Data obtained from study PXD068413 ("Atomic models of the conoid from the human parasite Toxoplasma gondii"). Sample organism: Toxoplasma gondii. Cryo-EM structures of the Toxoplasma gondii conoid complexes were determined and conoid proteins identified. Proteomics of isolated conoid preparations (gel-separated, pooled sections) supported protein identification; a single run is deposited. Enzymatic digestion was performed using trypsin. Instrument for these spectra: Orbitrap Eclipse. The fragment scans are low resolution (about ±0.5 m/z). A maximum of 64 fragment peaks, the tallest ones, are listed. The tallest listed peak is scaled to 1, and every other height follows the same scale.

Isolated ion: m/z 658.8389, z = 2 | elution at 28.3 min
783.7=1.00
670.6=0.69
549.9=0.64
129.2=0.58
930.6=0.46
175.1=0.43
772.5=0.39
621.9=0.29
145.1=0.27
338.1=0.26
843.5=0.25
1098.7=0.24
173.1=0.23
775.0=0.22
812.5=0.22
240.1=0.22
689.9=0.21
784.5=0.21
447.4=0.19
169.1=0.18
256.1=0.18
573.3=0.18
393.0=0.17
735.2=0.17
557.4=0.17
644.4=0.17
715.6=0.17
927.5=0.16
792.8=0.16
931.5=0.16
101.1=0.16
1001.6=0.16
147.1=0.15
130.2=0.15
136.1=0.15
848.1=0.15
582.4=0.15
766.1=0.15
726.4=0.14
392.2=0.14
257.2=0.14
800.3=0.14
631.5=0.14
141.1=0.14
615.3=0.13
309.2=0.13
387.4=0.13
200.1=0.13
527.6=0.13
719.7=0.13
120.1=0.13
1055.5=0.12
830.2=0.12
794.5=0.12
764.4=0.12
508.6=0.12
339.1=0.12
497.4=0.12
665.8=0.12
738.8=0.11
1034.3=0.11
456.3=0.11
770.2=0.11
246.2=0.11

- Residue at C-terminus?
  Arginine [R].

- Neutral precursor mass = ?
  The calculation (m/z − 1.00728) × 2 returns 1315.663 Da.

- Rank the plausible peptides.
  AFPASAGAAQGGVGR
Confidence: high
Other contenders: none

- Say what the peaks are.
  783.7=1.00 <?>
670.6=0.69 <?>
549.9=0.64 <y13++>
129.2=0.58 <?>
930.6=0.46 <y11>
175.1=0.43 <y1>
772.5=0.39 <y9>
621.9=0.29 <?>
145.1=0.27 <?>
338.1=0.26 <?>
843.5=0.25 <y10>
1098.7=0.24 <y13>
173.1=0.23 <?>
775.0=0.22 <?>
812.5=0.22 <?>
240.1=0.22 <?>
689.9=0.21 <?>
784.5=0.21 <?>
447.4=0.19 <?>
169.1=0.18 <?>
256.1=0.18 <?>
573.3=0.18 <y6>
393.0=0.17 <?>
735.2=0.17 <?>
557.4=0.17 <?>
644.4=0.17 <y7>
715.6=0.17 <y8>
927.5=0.16 <?>
792.8=0.16 <?>
931.5=0.16 <y11 M+1>
101.1=0.16 <?>
1001.6=0.16 <y12>
147.1=0.15 <?>
130.2=0.15 <?>
136.1=0.15 <?>
848.1=0.15 <?>
582.4=0.15 <?>
766.1=0.15 <?>
726.4=0.14 <b9-H2O>
392.2=0.14 <?>
257.2=0.14 <?>
800.3=0.14 <?>
631.5=0.14 <?>
141.1=0.14 <?>
615.3=0.13 <?>
309.2=0.13 <?>
387.4=0.13 <b4>
200.1=0.13 <?>
527.6=0.13 <?>
719.7=0.13 <?>
120.1=0.13 <imm. F>
1055.5=0.12 <?>
830.2=0.12 <?>
794.5=0.12 <?>
764.4=0.12 <?>
508.6=0.12 <?>
339.1=0.12 <?>
497.4=0.12 <?>
665.8=0.12 <?>
738.8=0.11 <?>
1034.3=0.11 <?>
456.3=0.11 <b5-H2O>
770.2=0.11 <?>
246.2=0.11 <?>

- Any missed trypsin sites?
  Missed sites: 0.

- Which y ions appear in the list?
  y1, y6, y7, y8, y9, y10, y11, y12 and y13.

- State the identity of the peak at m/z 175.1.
  The peak at m/z 175.1 is y1: the last residue (R), charge 1+.

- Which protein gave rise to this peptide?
  Uncharacterized protein (TGME49_313270, S8G2W7), residues 1328 to 1342.